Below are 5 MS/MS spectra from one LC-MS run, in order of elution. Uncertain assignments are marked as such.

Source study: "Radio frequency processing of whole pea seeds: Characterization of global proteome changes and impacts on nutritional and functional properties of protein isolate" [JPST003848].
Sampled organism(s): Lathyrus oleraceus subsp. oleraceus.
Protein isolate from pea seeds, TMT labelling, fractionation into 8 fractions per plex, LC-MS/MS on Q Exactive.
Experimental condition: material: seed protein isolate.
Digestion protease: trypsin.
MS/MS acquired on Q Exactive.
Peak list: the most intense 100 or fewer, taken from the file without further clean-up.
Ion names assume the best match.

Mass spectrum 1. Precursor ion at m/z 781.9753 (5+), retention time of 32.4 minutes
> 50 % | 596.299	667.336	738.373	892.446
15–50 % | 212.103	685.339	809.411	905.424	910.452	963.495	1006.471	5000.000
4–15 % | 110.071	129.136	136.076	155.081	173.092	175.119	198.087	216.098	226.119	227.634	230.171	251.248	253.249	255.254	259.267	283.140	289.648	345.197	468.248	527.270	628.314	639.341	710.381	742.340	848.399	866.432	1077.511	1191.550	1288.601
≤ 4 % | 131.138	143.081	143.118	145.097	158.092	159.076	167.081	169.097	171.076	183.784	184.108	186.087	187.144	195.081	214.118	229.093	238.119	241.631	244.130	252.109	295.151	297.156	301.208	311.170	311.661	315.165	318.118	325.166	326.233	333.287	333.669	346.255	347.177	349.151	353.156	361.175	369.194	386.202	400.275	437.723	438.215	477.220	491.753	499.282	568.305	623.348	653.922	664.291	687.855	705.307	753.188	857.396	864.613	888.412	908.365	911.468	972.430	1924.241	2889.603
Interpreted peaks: 175.119 y1 +R, 527.270 y5, 628.314 y6 +T, 685.339 y7 +G, 848.399 y8 +Y, 905.424 y9 +G, 1006.471 y10 +T, 1077.511 y11 +A, 1191.550 y12 +N, 1288.601 y13 +P, 888.412 y19^2, 345.197 b1 +(+229.16)-N(+0.98), 241.631 b2^2 +H, 596.299 b3 +N, 667.336 b4 +A, 738.373 b5 +A, 809.411 b6 +A, 910.452 b7 +T, 158.092 y1-NH3, 295.151 y2-NH3, 289.648 b3-H2O^2, 325.166 b4-H2O^2, 361.175 b5-NH3^2, 892.446 b7-H2O, 568.305 a3, 639.341 a4, 710.381 a5, 143.081 internal AA, 145.097 internal AT-CO, 155.081 internal AT-H2O, 159.076 internal TG, 173.092 internal AT, 184.108 internal NP-CO, 186.087 internal NA, 198.087 internal NT-H2O, 212.103 internal NP, 214.118 internal VN, 216.098 internal NT, 226.119 internal AAT-H2O, 229.093 internal GGN, 244.130 internal AAT, 252.109 internal HN, 283.140 internal PNA, 297.156 internal VNT-H2O, 315.165 internal VNT, 353.156 internal NHT, 386.202 internal TAVN, 110.071 immonium H, 136.076 immonium Y, 230.171 tag ion, 129.136 tag reporter, 131.138 tag reporter
Proposed peptide: (+229.16)-N(+0.98)HNAAATAVNTLGQGQNHTTGTGGNPNATGYGTGGTHR [90%]
Chemical formula: C156[13C]4H250N55[15N]O59
Calculated monoisotopic mass: 3904.8388 Da
Order taken from the database: A8-T19, T20-N25, G34-H37

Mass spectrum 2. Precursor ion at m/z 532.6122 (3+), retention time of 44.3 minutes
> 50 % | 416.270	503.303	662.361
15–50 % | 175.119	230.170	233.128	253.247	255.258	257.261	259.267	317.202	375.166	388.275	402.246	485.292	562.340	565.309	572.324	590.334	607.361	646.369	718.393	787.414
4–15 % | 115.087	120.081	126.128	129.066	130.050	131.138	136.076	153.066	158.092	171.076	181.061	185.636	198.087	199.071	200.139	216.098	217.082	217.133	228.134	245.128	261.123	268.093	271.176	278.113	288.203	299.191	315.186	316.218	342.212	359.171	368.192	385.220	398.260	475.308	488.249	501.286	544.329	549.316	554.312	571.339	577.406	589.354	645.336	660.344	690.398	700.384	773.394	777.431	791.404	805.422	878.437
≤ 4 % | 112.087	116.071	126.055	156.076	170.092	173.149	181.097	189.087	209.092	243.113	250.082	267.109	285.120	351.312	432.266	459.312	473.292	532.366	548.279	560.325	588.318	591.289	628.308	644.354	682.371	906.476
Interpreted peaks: 175.119 y1 +R, 288.203 y2 +L, 402.246 y3 +N, 549.316 y4 +F, 662.361 y5 +P(+15.99), 791.404 y6 +E, 878.437 y7 +S, 317.202 b1 +(+229.16)-S, 416.270 b2 +V, 503.303 b3 +S, 590.334 b4 +S, 718.393 b5 +Q, 805.422 b6 +S, 158.092 y1-NH3, 271.176 y2-NH3, 385.220 y3-NH3, 645.336 y5-NH3, 773.394 y6-H2O, 398.260 b2-H2O, 485.292 b3-H2O, 572.324 b4-H2O, 700.384 b5-H2O, 787.414 b6-H2O, 388.275 a2, 475.308 a3, 562.340 a4, 690.398 a5, 777.431 a6, 189.087 internal SE-CO, 198.087 internal SQ-H2O, 199.071 internal SE-H2O, 200.139 internal NL-CO, 216.098 internal SQ, 217.082 internal SE, 228.134 internal NL, 233.128 internal P(+15.99)F-CO, 261.123 internal P(+15.99)F, 375.166 internal P(+15.99)FN, 488.249 internal P(+15.99)FNL, 112.087 immonium R-NH3, 120.081 immonium F, 230.170 tag ion, 126.128 tag reporter, 131.138 tag reporter
Proposed peptide: (+229.16)-SVSSQSEP(+15.99)FNLR [60%]; or other [40%]

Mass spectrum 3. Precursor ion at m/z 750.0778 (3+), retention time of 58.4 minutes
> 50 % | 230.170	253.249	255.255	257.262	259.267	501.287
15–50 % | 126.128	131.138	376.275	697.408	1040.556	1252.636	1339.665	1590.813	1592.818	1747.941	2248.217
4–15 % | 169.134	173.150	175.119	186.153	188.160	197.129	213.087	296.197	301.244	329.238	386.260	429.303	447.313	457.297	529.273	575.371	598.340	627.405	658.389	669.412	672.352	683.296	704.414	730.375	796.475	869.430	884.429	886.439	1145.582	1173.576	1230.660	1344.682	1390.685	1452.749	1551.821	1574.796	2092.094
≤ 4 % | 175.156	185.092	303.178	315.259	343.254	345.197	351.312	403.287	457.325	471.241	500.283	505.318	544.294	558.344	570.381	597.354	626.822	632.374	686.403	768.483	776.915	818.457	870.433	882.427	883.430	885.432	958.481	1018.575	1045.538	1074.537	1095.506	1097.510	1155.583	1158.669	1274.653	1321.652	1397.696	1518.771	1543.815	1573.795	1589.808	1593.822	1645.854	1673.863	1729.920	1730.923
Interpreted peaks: 376.275 y1 +K(+229.16), 447.313 y2 +A, 575.371 y3 +Q, 704.414 y4 +E, 818.457 y5 +N, 1018.575 y7 +VT, 1155.583 y8 +D(+21.98), 1252.636 y9 +P, 626.822 y9^2, 1339.665 y10 +S, 1452.749 y11 +I, 1551.821 y12 +V, 1747.941 y14 +PV, 329.238 b1 +(+229.16)-V, 386.260 b2 +G, 501.287 b3 +D, 598.340 b4 +P, 697.408 b5 +V, 796.475 b6 +V, 1230.660 b10, 1673.863 b14, 429.303 y2-H2O, 558.344 y3-NH3, 686.403 y4-H2O, 1321.652 y10-H2O, 1729.920 y14-H2O, 301.244 a1, 669.412 a5, 768.483 a6, 1645.854 a14, 2248.217 precursor, 296.197 internal PVV, 230.170 tag ion, 126.128 tag reporter, 131.138 tag reporter, 1730.923 y14-H2O+i
Proposed peptide: (+229.16)-VGDPVVISPDVTNEQAK(+229.16) and a sodium ion in place of a proton (+21.982 Da), position not fixed by the fragments [90%]

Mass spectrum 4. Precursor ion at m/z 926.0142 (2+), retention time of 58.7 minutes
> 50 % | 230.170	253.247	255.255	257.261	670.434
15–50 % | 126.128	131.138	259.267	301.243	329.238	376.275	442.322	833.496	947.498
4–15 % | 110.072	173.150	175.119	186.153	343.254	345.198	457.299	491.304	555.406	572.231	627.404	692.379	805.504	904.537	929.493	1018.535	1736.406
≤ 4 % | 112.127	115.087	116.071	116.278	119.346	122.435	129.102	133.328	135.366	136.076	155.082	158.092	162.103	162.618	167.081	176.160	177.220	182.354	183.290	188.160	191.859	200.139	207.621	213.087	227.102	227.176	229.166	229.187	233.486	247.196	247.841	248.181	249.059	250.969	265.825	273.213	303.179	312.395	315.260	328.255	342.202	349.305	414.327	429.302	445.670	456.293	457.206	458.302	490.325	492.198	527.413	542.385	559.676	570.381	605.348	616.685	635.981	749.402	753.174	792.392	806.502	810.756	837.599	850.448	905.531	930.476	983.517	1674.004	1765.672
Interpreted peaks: 376.275 y1 +K(+229.16), 491.304 y2 +D, 605.348 y3 +N, 692.379 y4 +S, 850.448 y6 +GT, 947.498 y7 +P, 1018.535 y8 +A, 329.238 b1 +(+229.16)-V, 442.322 b2 +L, 555.406 b3 +L, 670.434 b4 +D, 833.496 b5 +Y, 904.537 b6 +A, 929.493 y7-H2O, 930.476 y7-NH3, 301.243 a1, 414.327 a2, 527.413 a3, 805.504 a5, 342.202 internal LLD, 457.206 internal PGTSN, 572.231 internal PGTSND, 136.076 immonium Y, 230.170 tag ion, 126.128 tag reporter, 131.138 tag reporter, 806.502 a5+i
Proposed peptide: (+229.16)-VLLDYAPGTSNDK(+229.16) [99%]
Chemical formula: C77[13C]8H137N17[15N]2O26
Calculated monoisotopic mass: 1850.0191 Da
Peptide ends: one end was not made by the enzyme
Order taken from the database: G8-T9

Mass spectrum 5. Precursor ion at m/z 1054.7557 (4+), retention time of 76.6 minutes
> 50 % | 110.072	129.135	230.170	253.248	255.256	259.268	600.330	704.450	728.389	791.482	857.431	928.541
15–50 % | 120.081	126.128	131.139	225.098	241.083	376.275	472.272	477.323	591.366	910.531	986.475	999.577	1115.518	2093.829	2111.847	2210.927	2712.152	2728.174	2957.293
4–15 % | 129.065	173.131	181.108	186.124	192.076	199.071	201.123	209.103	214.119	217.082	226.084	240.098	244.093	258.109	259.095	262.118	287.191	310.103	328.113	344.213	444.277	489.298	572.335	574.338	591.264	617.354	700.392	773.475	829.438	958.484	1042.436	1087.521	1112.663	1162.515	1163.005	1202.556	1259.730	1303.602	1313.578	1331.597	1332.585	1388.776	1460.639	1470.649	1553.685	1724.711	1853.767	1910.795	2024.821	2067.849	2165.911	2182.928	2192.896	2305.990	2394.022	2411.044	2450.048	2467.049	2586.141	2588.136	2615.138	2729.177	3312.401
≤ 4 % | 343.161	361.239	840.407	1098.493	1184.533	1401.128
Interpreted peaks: 376.275 y1 +K(+229.16), 477.323 y2 +T, 591.366 y3 +N, 704.450 y4 +L, 791.482 y5 +S, 928.541 y6 +H, 999.577 y7 +A, 1112.663 y8 +L, 1259.730 y9 +F, 1388.776 y10 +E, 287.191 b1 +(+229.16)-G, 344.213 b2 +G, 472.272 b3 +Q, 600.330 b4 +Q, 728.389 b5 +Q, 857.431 b6 +E, 986.475 b7 +E, 1115.518 b8 +E, 1202.556 b9 +S, 1331.597 b10 +E, 1460.639 b11 +E, 1853.767 b14 +QNE(+21.98), 1910.795 b15 +G, 2024.821 b16 +N, 2111.847 b17 +S, 2210.927 b18 +V, 2411.044 b20 +LS, 2615.138 b22 +GF, 2957.293 b25 +NVE, 574.338 y3-NH3, 773.475 y5-H2O, 910.531 y6-H2O, 840.407 b6-NH3, 1098.493 b8-NH3, 1184.533 b9-H2O, 1313.578 b10-H2O, 2093.829 b17-H2O, 2192.896 b18-H2O, 2305.990 b19-H2O, 2394.022 b20-NH3, 2450.048 b21-H2O, 2712.152 b23-NH3, 444.277 a3, 572.335 a4, 700.392 a5, 829.438 a6, 958.484 a7, 1087.521 a8, 1303.602 a10, 2182.928 a18, 181.108 internal AH-CO, 186.124 internal NV-CO, 199.071 internal ES-H2O, 201.123 internal LS, 209.103 internal AH, 214.119 internal NV, 217.082 internal ES, 225.098 internal HS, 240.098 internal QE-H2O, 241.083 internal EE-H2O, 258.109 internal QE, 259.095 internal EE, 262.118 internal FN, 343.161 internal NVE, 110.072 immonium H, 120.081 immonium F, 230.170 tag ion, 126.128 tag reporter, 129.135 tag reporter, 131.139 tag reporter
Proposed peptide: (+229.16)-GGQQQEEESEEQNEGNSVLSGFNVEFLAHSLNTK(+229.16) and a sodium ion in place of a proton (+21.982 Da), position not fixed by the fragments [90%]